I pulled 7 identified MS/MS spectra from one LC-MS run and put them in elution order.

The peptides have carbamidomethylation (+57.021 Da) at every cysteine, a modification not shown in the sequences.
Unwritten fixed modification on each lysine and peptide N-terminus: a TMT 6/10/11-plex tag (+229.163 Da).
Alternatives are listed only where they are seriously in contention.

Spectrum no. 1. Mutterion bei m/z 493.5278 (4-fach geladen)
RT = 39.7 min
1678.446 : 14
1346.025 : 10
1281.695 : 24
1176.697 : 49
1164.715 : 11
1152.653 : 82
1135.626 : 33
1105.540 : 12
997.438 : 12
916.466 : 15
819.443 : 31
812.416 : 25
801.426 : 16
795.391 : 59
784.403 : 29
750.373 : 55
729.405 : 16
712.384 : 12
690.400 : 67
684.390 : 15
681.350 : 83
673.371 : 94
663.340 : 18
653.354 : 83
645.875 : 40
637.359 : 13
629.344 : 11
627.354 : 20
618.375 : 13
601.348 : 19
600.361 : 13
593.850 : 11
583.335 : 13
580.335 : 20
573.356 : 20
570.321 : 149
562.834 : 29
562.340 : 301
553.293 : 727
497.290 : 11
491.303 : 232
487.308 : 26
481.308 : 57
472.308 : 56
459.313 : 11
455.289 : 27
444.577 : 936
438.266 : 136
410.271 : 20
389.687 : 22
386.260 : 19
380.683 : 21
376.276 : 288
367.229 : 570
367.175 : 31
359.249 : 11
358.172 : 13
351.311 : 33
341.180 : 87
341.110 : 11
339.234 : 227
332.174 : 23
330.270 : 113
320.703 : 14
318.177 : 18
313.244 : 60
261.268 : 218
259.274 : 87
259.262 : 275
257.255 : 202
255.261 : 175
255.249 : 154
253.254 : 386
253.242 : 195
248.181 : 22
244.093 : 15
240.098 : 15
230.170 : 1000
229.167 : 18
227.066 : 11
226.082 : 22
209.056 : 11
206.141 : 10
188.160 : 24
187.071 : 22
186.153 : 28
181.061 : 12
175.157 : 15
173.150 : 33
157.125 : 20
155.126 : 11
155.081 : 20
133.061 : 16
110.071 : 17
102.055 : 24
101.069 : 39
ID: HADQNKEQADK
Match probability: 0.99
Monoisotopic mass: 1970.0790 Da; Precursor mass error: +1.6 ppm; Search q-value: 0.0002; Precursor neutral mass: 1970.082 Da; Order not shown by the fragments: none
Peak assignments:
y1: 376.276
y2: 491.303
y3: 562.340
y4: 690.400
y5: 819.443
y6: 1176.697
y7++: 645.875
b1: 367.229
b2: 438.266
b3: 553.293
b4: 681.350
b4++: 341.180
b5: 795.391
b6: 1152.653
b7: 1281.695
y1-NH3: 359.249
y4-NH3: 673.371
y5-H2O: 801.426
y6-NH3++: 580.335
y7-NH3++: 637.359
b4-H2O: 663.340
b4-H2O++: 332.174
b5-NH3++: 389.687
b6-NH3: 1135.626
a1: 339.234
a2: 410.271
a4: 653.354
internal NKE: 601.348
internal QNKE: 729.405
imm. Q: 101.069
imm. E: 102.055
imm. H: 110.071
whole tag: 230.170

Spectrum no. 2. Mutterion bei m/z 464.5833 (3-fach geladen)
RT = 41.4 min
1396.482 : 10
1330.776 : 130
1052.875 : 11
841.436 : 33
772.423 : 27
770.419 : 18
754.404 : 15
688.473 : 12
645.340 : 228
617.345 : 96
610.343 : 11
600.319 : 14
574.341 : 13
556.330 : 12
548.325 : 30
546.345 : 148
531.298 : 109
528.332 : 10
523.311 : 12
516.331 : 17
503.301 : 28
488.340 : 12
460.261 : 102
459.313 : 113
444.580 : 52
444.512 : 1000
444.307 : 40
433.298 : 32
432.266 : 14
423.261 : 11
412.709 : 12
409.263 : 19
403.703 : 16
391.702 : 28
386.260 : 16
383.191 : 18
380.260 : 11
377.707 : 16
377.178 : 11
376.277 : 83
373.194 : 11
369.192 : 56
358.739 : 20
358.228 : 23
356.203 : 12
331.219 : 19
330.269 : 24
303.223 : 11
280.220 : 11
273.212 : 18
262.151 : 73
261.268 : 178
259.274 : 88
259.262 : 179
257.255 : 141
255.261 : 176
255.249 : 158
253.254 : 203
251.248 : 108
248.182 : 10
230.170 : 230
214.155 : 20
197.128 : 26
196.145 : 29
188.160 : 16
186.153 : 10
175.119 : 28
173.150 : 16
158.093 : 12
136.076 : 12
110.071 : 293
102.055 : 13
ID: TEANHSM(ox)K
Match probability: 0.99
Monoisotopic mass: 1390.7280 Da; Precursor mass error: +0.0 ppm; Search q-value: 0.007; Protein: Large ribosomal subunit protein eL24 (MGAL_10B009541, A0A8B6C757); Precursor neutral mass: 1390.728 Da; Order not shown by the fragments: none
Peak assignments:
y1: 376.277
y2: 523.311
y3: 610.343
b1: 331.219
b2: 460.261
b3: 531.298
b4: 645.340
b5++: 391.702
y2-CH4SO: 459.313
y3-CH4SO: 546.345
b5-NH3++: 383.191
a1: 303.223
a2: 432.266
a3: 503.301
a4: 617.345
imm. E: 102.055
imm. H: 110.071
whole tag: 230.170

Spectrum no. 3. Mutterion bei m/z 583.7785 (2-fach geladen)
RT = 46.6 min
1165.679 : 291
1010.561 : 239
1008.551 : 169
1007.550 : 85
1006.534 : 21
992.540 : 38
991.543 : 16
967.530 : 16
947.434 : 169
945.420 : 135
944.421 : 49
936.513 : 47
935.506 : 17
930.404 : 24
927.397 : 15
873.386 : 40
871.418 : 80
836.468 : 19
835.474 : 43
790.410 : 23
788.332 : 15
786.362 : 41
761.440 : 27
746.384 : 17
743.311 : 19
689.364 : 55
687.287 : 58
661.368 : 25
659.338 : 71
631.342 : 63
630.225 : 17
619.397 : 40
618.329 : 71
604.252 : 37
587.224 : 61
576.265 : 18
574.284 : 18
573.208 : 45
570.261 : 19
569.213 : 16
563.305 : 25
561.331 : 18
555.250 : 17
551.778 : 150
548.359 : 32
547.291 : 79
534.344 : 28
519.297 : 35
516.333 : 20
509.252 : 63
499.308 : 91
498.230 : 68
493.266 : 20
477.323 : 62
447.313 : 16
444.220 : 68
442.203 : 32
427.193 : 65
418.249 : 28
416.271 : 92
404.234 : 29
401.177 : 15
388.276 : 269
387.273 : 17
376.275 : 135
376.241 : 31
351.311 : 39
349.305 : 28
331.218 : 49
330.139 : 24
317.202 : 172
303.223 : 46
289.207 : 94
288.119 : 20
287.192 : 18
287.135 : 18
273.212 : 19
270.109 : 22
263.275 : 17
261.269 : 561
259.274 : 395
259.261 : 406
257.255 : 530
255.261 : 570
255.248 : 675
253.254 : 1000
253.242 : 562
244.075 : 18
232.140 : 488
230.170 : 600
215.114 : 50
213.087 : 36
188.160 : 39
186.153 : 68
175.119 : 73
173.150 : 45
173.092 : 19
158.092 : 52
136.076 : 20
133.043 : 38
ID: SVM(ox)CPDGR
Match probability: 0.90
Monoisotopic mass: 1165.5423 Da; Precursor mass error: +0.2 ppm; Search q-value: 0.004; Precursor neutral mass: 1165.542 Da; Order not shown by the fragments: P5-D6
Peak assignments:
y1: 175.119
y2: 232.140
y4: 444.220
y5: 604.252
b1: 317.202
b2: 416.271
b3: 563.305
y1-NH3: 158.092
y2-NH3: 215.114
y3-NH3: 330.139
y4-NH3: 427.193
y5-NH3: 587.224
y6-CH4SO: 687.287
y7-CH4SO: 786.362
b3-CH4SO: 499.308
b4-CH4SO: 659.338
b6-CH4SO: 871.418
a1: 289.207
a2: 388.276
precursor-CH4SO++: 551.778
imm. C(cam): 133.043
whole tag: 230.170

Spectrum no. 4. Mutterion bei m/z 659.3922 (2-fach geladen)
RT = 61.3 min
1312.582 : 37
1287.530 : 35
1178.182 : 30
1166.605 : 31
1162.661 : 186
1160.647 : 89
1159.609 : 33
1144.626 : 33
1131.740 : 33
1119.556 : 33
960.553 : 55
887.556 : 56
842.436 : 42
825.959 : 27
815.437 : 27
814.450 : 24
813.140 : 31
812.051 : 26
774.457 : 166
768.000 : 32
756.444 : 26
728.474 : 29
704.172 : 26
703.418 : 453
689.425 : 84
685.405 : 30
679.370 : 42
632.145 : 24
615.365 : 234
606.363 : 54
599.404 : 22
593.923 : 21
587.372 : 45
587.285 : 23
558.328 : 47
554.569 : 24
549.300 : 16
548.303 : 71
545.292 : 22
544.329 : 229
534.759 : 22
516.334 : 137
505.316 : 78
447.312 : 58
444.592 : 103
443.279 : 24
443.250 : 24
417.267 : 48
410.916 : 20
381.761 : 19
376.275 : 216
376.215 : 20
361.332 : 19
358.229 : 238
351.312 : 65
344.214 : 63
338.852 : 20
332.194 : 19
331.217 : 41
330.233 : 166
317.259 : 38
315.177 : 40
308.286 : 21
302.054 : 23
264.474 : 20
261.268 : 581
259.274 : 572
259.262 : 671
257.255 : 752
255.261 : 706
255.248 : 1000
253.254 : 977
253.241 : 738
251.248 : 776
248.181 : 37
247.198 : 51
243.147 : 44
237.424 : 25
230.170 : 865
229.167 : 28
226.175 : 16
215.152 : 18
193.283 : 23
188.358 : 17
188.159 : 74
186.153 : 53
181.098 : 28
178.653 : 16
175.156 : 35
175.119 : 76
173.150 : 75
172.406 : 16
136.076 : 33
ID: QSVAPTEK
Match probability: 0.98
Monoisotopic mass: 1316.7706 Da; Precursor mass error: -0.5 ppm; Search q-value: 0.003; Precursor neutral mass: 1316.770 Da; Order not shown by the fragments: S2-V3
Peak assignments:
y1: 376.275
y2: 505.316
y3: 606.363
y4: 703.418
y5: 774.457
y7: 960.553
b1: 358.229
b3: 544.329
b4: 615.365
y4-H2O: 685.405
y5-H2O: 756.444
a1: 330.233
a2: 417.267
a3: 516.334
a4: 587.372
whole tag: 230.170

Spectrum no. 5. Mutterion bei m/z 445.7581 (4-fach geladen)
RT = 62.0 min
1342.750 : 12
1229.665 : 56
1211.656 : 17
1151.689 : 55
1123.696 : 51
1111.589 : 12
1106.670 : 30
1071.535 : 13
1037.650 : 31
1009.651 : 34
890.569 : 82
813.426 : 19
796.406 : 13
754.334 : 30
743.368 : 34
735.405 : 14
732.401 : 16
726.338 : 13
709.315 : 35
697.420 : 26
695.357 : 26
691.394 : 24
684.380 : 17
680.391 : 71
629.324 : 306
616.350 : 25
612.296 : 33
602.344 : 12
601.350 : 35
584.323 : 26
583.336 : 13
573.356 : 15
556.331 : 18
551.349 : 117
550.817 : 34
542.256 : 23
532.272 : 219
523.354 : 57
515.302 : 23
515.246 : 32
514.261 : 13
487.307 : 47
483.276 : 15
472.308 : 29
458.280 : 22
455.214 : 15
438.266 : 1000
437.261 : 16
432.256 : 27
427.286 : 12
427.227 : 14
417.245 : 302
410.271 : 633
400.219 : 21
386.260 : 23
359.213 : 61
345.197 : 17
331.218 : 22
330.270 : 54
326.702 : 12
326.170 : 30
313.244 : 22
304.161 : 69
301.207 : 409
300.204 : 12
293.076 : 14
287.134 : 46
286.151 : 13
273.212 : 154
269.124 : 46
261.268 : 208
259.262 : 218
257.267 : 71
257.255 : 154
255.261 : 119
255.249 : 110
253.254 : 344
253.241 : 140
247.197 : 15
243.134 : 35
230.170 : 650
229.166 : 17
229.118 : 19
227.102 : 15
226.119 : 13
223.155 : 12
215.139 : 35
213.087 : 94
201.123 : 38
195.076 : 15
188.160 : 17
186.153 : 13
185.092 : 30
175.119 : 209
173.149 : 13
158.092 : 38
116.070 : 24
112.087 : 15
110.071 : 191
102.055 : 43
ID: AHLEKNPDLER
Match probability: 0.99
Monoisotopic mass: 1779.0045 Da; Precursor mass error: -0.7 ppm; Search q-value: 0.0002; Precursor neutral mass: 1779.003 Da; Order not shown by the fragments: none
Peak assignments:
y1: 175.119
y2: 304.161
y3: 417.245
y4: 532.272
y5: 629.324
y6: 743.368
y7++: 550.817
y8: 1229.665
y9: 1342.750
b1: 301.207
b2: 438.266
b3: 551.349
b4: 680.391
b5: 1037.650
b6: 1151.689
y1-NH3: 158.092
y2-H2O: 286.151
y2-NH3: 287.134
y3-NH3: 400.219
y4-H2O: 514.261
y4-NH3: 515.246
y5-NH3: 612.296
y6-NH3: 726.338
y8-H2O: 1211.656
a1: 273.212
a2: 410.271
a3: 523.354
a5: 1009.651
a6: 1123.696
internal PD-CO: 185.092
internal DL-CO: 201.123
internal PD: 213.087
internal LE-CO: 215.139
internal DL: 229.118
internal LE: 243.134
internal PDL: 326.170
internal PDLE: 455.214
internal KN: 472.308
internal EK: 487.307
internal EKN-H2O: 583.336
internal EKN: 601.350
imm. E: 102.055
imm. H: 110.071
imm. R-NH3: 112.087
whole tag: 230.170

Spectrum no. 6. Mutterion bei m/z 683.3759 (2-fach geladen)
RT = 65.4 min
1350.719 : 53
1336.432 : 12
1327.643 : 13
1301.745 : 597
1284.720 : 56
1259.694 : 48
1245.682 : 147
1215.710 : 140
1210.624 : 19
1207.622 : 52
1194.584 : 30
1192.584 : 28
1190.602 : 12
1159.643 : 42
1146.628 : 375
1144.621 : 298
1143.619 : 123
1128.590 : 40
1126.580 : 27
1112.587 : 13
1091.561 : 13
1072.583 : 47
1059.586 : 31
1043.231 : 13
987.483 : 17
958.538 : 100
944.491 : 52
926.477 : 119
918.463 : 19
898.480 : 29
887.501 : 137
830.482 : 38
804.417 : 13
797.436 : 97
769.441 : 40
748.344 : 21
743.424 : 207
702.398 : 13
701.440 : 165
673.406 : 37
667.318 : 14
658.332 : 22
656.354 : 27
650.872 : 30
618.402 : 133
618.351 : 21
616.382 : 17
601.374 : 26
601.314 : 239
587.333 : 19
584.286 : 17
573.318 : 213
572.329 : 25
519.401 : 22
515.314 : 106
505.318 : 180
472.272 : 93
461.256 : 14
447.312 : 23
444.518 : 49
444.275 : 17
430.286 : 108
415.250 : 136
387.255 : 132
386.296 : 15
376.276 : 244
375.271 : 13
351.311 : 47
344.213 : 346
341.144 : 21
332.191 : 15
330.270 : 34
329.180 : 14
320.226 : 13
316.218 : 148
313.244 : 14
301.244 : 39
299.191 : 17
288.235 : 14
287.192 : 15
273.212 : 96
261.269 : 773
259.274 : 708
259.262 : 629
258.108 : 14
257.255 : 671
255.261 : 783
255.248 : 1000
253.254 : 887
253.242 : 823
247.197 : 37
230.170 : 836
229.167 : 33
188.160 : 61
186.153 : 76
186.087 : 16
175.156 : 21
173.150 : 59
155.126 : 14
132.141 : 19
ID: NAGEM(ox)IEK
Match probability: 0.90
Monoisotopic mass: 1364.7375 Da; Precursor mass error: -0.2 ppm; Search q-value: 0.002; Protein: ATP synthase subunit gamma (MGAL_10B036546, A0A8B6GU32); Precursor neutral mass: 1364.737 Da; Order not shown by the fragments: none
Peak assignments:
y1: 376.276
y2: 505.318
y3: 618.402
b1: 344.213
b2: 415.250
b3: 472.272
b4: 601.314
b5: 748.344
y3-NH3: 601.374
y4-CH4SO: 701.440
y5-CH4SO: 830.482
y6-CH4SO: 887.501
y7-CH4SO: 958.538
b4-NH3: 584.286
b6-CH4SO: 797.436
b7-CH4SO: 926.477
a1: 316.218
a2: 387.255
a3: 444.275
a4: 573.318
whole tag: 230.170

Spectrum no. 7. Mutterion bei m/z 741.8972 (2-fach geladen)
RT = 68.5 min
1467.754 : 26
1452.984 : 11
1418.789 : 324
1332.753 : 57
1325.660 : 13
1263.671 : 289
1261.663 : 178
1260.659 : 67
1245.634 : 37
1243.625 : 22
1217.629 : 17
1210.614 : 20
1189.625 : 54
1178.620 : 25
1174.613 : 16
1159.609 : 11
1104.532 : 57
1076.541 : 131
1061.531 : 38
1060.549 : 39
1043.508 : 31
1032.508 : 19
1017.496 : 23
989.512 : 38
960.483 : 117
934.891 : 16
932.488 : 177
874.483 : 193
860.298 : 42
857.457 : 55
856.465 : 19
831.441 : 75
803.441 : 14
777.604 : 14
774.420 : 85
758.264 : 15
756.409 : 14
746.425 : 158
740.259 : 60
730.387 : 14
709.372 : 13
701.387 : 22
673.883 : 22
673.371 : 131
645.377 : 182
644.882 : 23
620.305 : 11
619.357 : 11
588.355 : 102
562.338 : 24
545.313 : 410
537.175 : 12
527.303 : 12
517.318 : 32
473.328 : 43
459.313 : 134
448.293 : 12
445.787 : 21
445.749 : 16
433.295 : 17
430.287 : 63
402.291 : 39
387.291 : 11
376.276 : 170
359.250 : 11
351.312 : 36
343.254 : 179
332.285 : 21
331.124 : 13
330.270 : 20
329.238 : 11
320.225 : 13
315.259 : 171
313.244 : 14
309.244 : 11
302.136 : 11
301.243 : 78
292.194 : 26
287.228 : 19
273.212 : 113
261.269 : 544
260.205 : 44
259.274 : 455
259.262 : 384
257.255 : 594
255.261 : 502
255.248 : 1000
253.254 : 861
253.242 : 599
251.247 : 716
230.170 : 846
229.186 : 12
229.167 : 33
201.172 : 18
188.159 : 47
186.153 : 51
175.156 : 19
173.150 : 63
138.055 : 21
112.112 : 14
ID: LSDQTGEM(ox)K
Match probability: 0.90
Monoisotopic mass: 1481.7801 Da; Precursor mass error: -0.2 ppm; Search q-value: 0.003; Protein: Actin-modulator (MGAL_10B052904, A0A8B6HHG6); Precursor neutral mass: 1481.780 Da; Order not shown by the fragments: none
Peak assignments:
y1: 376.276
y4: 709.372
b1: 343.254
b2: 430.287
b3: 545.313
b4: 673.371
b5: 774.420
b6: 831.441
b7: 960.483
y1-NH3: 359.250
y2-CH4SO: 459.313
y3-CH4SO: 588.355
y6-CH4SO: 874.483
y7-CH4SO: 989.512
y8-CH4SO: 1076.541
b3-H2O: 527.303
b5-H2O: 756.409
a1: 315.259
a2: 402.291
a3: 517.318
a4: 645.377
a5: 746.425
a6: 803.441
a7: 932.488
whole tag: 230.170

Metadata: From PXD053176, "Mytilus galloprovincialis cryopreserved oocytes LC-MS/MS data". Derived from Mytilus galloprovincialis. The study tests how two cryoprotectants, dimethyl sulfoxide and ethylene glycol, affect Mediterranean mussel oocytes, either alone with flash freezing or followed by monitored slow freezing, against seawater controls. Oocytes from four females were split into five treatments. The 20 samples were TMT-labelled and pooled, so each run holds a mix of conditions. Protein extraction, acetone precipitation, TCEP reduction, iodoacetamide alkylation, trypsin digestion, TMT10plex labelling, multiplexing and pre-fractionation into 8 fractions; LC-ESI-MS/MS on an LTQ Orbitrap Elite. Experimental condition: material: oocytes; multiplexed conditions: seawater control, DMSO 1.5 M, ethylene glycol 1.5 M, each cryoprotectant with flash freezing or monitored slow freezing; fraction: 3. Enzyme: trypsin. Run on LTQ Orbitrap Elite.